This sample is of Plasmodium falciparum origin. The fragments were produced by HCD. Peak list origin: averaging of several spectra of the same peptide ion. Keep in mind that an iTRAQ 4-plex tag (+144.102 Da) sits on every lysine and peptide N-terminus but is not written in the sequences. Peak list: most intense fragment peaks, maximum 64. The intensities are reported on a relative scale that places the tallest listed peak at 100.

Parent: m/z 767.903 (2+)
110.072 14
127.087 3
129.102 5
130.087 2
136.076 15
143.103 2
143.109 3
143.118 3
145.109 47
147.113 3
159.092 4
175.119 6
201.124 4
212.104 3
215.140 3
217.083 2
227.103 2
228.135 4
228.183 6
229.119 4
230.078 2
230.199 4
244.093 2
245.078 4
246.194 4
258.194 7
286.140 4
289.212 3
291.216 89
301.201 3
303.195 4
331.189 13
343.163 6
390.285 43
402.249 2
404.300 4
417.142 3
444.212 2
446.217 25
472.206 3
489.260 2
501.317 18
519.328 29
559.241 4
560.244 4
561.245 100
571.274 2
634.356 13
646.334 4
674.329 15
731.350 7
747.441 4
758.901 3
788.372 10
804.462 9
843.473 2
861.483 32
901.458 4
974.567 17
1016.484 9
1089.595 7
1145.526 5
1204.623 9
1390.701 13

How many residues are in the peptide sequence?
The peptide has 11 residues.

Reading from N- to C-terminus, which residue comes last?
K (lysine).

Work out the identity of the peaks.
y1+ at 291.216; y2+ at 390.285; y3+ at 519.328; y4+ at 634.356; y5+ at 747.441; y6+ at 804.462; y7+ at 861.483; y8+ at 974.567; y9+ at 1089.595; y10+ at 1204.623; b1+ at 331.189; b2+ at 446.217; b3+ at 561.245; b4+ at 674.329; b5+ at 731.350; b6+ at 788.372; b7+ at 901.458; b8+ at 1016.484; b9+ at 1145.526; y3-H2O+ at 501.317; y7-H2O+ at 843.473; a1+ at 303.195; a4+ at 646.334; prec-H2O++ at 758.901; internal DI-CO at 201.124; internal DE-CO at 217.083; internal IGG at 228.135; internal DI at 229.119; internal DE at 245.078; internal DIG at 286.140; internal DIGG at 343.163; imm W at 159.092; tag ion at 145.109

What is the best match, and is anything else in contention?
- WDDIGGLDEVK | 0.99

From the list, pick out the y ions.
y1, y2, y3, y4, y5, y6, y7, y8, y9 and y10.

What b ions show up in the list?
b1, b2, b3, b4, b5, b6, b7, b8 and b9.